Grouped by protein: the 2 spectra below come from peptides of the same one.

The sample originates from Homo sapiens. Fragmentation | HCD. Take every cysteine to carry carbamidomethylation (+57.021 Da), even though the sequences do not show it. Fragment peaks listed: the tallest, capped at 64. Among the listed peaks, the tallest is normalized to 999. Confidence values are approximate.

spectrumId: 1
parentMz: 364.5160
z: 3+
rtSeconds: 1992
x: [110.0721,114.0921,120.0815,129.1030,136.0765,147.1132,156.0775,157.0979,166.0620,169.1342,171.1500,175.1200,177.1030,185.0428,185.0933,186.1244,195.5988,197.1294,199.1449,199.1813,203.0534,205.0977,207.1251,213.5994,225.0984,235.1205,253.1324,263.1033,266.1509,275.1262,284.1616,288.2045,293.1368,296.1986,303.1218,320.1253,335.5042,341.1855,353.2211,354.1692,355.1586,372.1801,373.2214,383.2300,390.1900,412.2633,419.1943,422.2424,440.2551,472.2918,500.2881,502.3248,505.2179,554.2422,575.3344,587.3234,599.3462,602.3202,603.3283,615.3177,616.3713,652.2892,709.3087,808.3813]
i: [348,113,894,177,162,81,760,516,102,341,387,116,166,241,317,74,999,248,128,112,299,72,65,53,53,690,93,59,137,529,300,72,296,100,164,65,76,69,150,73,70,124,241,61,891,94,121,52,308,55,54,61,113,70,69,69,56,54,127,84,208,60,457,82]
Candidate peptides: {"SPVVGFDPHH": "99%"}
Peak annotations:
ion	m/z
y1+	156.0775
y2+	293.1368
y3+	390.1900
y3++	195.5988
y4+	505.2179
y5+	652.2892
y6+	709.3087
y6++	355.1586
y7+	808.3813
y9+++	335.5042
b2+	185.0933
b3+	284.1616
b4+	383.2300
b5+	440.2551
b6+	587.3234
y2-H2O+	275.1262
y3-H2O+	372.1801
b3-H2O+	266.1509
b5-H2O+	422.2424
a2+	157.0979
internal-PV-CO	169.1342
internal-VV-CO	171.1500
internal-GF-CO	177.1030
internal-PV	197.1294
internal-VV	199.1449
internal-GF	205.0977
internal-PH-CO	207.1251
internal-PH	235.1205
internal-FD	263.1033
internal-PVV	296.1986
internal-GFD	320.1253
internal-PVVG	353.2211
internal-VGFD	419.1943
internal-PVVGF	500.2881
internal-PVVGFD	615.3177
imm(H)	110.0721
imm(F)	120.0815

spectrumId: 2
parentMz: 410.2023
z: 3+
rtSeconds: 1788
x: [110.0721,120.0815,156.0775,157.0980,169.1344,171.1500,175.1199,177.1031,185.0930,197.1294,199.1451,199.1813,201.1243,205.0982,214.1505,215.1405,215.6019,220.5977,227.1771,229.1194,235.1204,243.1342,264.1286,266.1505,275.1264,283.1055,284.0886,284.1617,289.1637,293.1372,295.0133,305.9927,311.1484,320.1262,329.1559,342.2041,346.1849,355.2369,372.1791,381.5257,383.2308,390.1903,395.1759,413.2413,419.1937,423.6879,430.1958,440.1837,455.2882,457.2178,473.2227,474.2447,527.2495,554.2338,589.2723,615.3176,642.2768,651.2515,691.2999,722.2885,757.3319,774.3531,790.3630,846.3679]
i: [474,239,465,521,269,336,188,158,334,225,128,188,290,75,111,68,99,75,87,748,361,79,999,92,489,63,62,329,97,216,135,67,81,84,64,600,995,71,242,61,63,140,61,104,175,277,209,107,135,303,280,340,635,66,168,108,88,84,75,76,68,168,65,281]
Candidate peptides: {"SPVVGFDPHHH": "99%"}
Peak annotations:
ion	m/z
y1+	156.0775
y2+	293.1372
y3+	430.1958
y3++	215.6019
y4+	527.2495
y4++	264.1286
y5+	642.2768
y6++	395.1759
y7+	846.3679
y7++	423.6879
y8++	473.2227
b2+	185.0930
b3+	284.1617
b4+	383.2308
y2-H2O+	275.1264
b3-H2O+	266.1505
a2+	157.0980
a4+	355.2369
internal-GFD	320.1262
internal-PHH	372.1791
internal-VGFD	419.1937
internal-PVVGFD	615.3176
imm(H)	110.0721
imm(F)	120.0815

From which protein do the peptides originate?
Transducin-like enhancer protein 4 (TLE4, Q04727).

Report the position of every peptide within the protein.
SPVVGFDPHH (419-428), SPVVGFDPHHH (419-429).

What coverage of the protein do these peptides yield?
11 of 773 residues; coverage 1%.